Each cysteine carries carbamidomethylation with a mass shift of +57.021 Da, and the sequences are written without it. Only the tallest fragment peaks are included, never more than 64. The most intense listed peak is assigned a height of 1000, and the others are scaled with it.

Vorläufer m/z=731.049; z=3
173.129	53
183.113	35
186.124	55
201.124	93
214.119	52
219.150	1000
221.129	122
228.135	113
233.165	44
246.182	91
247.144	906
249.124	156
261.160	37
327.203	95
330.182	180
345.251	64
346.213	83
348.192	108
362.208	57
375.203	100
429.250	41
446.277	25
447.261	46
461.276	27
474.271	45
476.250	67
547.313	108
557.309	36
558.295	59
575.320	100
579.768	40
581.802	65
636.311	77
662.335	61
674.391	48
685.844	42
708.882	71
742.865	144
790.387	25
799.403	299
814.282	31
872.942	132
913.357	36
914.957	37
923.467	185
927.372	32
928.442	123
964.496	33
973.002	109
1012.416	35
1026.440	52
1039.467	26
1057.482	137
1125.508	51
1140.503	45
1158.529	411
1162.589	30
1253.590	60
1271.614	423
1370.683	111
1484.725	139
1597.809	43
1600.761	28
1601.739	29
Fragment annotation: 246.182 [y2 +VK], 345.251 [y3 +V], 173.129 [y3^2], 547.313 [y5 +SD], 662.335 [y6 +D], 799.403 [y7 +H], 928.442 [y8 +E], 1057.482 [y9 +E], 1158.529 [y10 +T], 579.768 [y10^2], 1271.614 [y11 +L], 636.311 [y11^2], 1370.683 [y12 +V], 685.844 [y12^2], 1484.725 [y13 +N], 742.865 [y13^2], 1597.809 [y14 +L], 872.942 [y15^2 +F], 923.467 [y16^2 +T], 973.002 [y17^2 +V], 247.144 [b2 +VF], 346.213 [b3 +V], 447.261 [b4 +T], 1039.467 [y9-18], 429.250 [b4-18], 219.150 [a2], 183.113 [int(VT-18)], 186.124 [int(NV-28)], 201.124 [int(VT)], 214.119 [int(NV)], 221.129 [int(TF-28)], 228.135 [int(LN)], 233.165 [int(FL-28)], 249.124 [int(TF)], 261.160 [int(FL)], 327.203 [int(LNV)], 330.182 [int(FVT-18)], 348.192 [int(FVT)], 362.208 [int(TFL)], 375.203 [int(FLN)], 461.276 [int(VTFL)], 474.271 [int(FLNV)], 476.250 [int(TFLN)]
Best match: VFVTFLNVLTEEHDSDVVK, secure
Formula: C100H155N23O32
Protein: Ribosome-binding factor A (rbfA, Q7MYY8)
Location: 51-69
Measured neutral mass: 2190.125 Da
Residues the ladder does not order: V1-F2, S15-D16, V18-K19

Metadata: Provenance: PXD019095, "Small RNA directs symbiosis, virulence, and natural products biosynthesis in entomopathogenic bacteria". The biological material was derived from Photorhabdus laumondii. For digestion, trypsin was used. The spectra were recorded on Q Exactive.